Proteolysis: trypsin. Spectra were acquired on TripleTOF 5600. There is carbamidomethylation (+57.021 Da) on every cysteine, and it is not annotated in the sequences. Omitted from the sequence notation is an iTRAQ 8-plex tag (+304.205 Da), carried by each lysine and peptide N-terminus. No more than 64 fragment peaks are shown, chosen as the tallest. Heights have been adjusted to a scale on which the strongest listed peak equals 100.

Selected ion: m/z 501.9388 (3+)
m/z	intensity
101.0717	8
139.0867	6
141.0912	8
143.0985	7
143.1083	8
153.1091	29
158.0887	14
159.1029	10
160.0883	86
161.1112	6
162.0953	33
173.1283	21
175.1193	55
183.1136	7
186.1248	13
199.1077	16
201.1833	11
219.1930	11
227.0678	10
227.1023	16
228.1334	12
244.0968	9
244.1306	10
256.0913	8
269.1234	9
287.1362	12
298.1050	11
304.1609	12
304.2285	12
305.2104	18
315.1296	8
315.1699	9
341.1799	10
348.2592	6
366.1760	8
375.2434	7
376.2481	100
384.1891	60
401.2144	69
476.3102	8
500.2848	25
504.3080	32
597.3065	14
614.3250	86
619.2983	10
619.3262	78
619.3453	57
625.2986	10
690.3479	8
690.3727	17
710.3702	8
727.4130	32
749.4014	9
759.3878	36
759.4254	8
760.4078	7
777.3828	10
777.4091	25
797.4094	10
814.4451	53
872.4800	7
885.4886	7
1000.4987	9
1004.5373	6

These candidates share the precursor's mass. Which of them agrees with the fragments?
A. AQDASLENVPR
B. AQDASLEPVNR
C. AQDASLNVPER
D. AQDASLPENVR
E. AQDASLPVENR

Final answer: C, AQDASLNVPER. A count of matched b and y ions gives 12 for A, 11 for B, 15 for C, 11 for D and 11 for E.

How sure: almost certain, 99%
Annotation: 101.0717 (imm Q), 175.1193 (y1), 199.1077 (internal-PE-CO), 227.1023 (internal-PE), 228.1334 (internal-LN), 287.1362 (y2-NH3), 304.1609 (y2), 305.2104 (cleaved tag), 315.1296 (internal-QDA), 348.2592 (a1), 376.2481 (b1), 384.1891 (y3-NH3), 401.2144 (y3), 476.3102 (a2), 500.2848 (y4), 504.3080 (b2), 597.3065 (y5-NH3), 614.3250 (y5), 619.3262 (b3), 690.3727 (b4), 710.3702 (y6-NH3), 727.4130 (y6), 759.3878 (b5-H2O), 777.4091 (b5), 797.4094 (y7-NH3), 814.4451 (y7), 872.4800 (b6-H2O), 885.4886 (y8), 1000.4987 (y9), 1004.5373 (b7)